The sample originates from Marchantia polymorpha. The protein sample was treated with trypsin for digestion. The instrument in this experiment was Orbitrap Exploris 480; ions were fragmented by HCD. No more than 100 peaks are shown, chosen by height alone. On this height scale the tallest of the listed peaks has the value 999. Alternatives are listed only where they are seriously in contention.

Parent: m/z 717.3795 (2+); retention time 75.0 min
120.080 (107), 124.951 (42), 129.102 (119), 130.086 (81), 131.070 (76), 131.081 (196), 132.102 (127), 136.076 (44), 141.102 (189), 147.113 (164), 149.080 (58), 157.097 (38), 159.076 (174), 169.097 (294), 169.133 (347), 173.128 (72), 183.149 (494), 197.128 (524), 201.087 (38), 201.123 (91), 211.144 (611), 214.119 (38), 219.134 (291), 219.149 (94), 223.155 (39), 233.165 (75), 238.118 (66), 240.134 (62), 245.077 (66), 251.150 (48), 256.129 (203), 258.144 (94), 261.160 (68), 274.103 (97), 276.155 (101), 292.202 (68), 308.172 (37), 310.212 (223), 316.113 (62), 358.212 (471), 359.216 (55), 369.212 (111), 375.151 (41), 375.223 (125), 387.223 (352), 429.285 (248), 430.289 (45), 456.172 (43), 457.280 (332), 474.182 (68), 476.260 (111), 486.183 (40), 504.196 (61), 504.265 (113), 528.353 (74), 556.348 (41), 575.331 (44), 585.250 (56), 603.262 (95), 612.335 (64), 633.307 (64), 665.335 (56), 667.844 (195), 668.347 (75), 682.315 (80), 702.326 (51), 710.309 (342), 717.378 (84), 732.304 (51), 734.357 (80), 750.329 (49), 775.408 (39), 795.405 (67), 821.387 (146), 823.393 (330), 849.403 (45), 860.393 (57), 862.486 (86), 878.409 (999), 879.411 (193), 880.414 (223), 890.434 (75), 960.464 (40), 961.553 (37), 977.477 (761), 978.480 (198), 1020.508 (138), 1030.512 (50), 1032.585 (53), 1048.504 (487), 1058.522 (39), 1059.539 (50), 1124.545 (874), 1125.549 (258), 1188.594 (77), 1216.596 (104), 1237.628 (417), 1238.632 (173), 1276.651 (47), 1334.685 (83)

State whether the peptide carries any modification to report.
Nope.

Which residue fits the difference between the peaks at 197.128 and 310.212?
Peak-to-peak difference 113.084; matches leucine or isoleucine (L/I), residue mass 113.084.

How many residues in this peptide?
It has 13 residues.

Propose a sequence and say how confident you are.
VPLFVGSTEEVEK
How sure: 99%

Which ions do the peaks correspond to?
120.080 = imm(F) | 129.102 = y1-18 | 130.086 = y1-17 | 147.113 = y1 | 157.097 = VG internal | 169.133 = a2 | 183.149 = PL-28 internal | 197.128 = b2 | 211.144 = PL internal | 233.165 = LF-28 internal | 258.144 = y2-18 | 261.160 = LF internal | 276.155 = y2 | 292.202 = b3-18 | 310.212 = b3 | 358.212 = PLF internal | 359.216 = PLF internal iso1 | 375.151 = GSTE internal | 375.223 = y3 | 429.285 = a4 | 430.289 = a4 iso1 | 457.280 = b4 | 504.265 = y4 | 528.353 = a5 | 556.348 = b5 | 633.307 = y5 | 667.844 = y12^2+ | 668.347 = y12^2+ iso1 | 717.378 = precursor^2+ | 734.357 = y6 | 821.387 = y7 | 860.393 = y8-18 | 878.409 = y8 | 879.411 = y8 iso1 | 977.477 = y9 | 978.480 = y9 iso1 | 1059.539 = b10 | 1124.545 = y10 | 1125.549 = y10 iso1 | 1237.628 = y11 | 1238.632 = y11 iso1 | 1334.685 = y12

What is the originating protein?
fructose-bisphosphatase (AXG93_2015s1180, A0A176W444), residues 412 to 424.

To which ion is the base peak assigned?
Ion y8 is the peak at m/z 878.409: the last 8 residues (GSTEEVEK), charge 1+.

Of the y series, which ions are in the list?
y1, y2, y3, y4, y5, y6, y7, y8, y9, y10, y11 and y12.

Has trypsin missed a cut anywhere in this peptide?
No missed sites.